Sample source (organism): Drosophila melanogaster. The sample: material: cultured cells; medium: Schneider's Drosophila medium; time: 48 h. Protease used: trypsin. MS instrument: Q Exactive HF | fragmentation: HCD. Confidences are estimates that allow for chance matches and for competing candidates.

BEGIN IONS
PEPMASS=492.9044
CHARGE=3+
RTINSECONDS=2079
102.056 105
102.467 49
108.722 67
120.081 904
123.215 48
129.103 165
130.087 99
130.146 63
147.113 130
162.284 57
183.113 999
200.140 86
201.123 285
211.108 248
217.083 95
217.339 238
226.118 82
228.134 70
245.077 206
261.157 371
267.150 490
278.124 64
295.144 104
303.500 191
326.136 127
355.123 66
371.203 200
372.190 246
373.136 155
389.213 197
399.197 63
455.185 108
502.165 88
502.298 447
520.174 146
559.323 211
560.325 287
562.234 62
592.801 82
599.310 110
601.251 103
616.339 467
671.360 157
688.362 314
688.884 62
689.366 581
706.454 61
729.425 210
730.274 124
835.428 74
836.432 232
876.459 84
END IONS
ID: EVDEQM(+15.99)LNIQNK
Posterior probability: 0.99
Not ruled out: n/a
PTMs: oxidation on M6
Calculated mass: 1475.6926 Da
Bonds covered: 7 of 11
Neutral mass: 1475.691 Da
Peak annotations: 102.056 a1 | 129.103 y1-H2O | 130.087 y1-NH3 | 147.113 y1 | 201.123 a2 | 211.108 b2-H2O | 261.157 y2 | 326.136 b3-H2O | 355.123 int(DEQ-H2O) | 371.203 y3-H2O | 372.190 y3-NH3 | 373.136 int(DEQ) | 389.213 y3 | 455.185 b4-H2O | 502.298 y4 | 520.174 int(DEQM(+15.99)) | 599.310 y5-NH3 | 601.251 b5 | 616.339 y5 | 729.425 y6 | 730.274 b6-H2O | 876.459 y7